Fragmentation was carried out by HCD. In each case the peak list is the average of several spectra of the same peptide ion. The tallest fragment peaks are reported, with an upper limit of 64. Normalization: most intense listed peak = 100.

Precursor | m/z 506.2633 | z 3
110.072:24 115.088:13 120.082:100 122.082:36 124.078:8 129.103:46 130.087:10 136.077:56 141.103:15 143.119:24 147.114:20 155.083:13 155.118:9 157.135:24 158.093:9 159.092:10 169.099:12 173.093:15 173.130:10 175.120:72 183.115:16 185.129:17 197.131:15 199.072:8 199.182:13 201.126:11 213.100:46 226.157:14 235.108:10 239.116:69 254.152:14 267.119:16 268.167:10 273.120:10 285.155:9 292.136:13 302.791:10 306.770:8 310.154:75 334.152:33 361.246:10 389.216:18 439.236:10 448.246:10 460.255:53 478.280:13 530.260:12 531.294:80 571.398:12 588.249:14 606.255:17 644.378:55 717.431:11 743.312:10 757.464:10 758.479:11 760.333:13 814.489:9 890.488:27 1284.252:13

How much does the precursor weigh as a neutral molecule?
1515.768 Da, obtained as 3 × (m/z − 1.00728).

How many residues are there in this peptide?
14 residues long.

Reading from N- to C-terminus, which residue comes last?
It is arginine (R).

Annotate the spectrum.
136.077 = imm. Y, 158.093 = y1-17, 173.093 = a2, 175.120 = y1, 268.167 = int. PGI, 273.120 = y2-17, 389.216 = y3, 460.255 = y4, 531.294 = y5, 588.249 = b5-18, 606.255 = b5, 644.378 = y6, 743.312 = b7-17, 757.464 = y7, 760.333 = b7, 814.489 = y8

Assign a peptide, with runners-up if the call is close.
EAYQNPGILAAVDR
Confidence: 99%
Other possibilities: none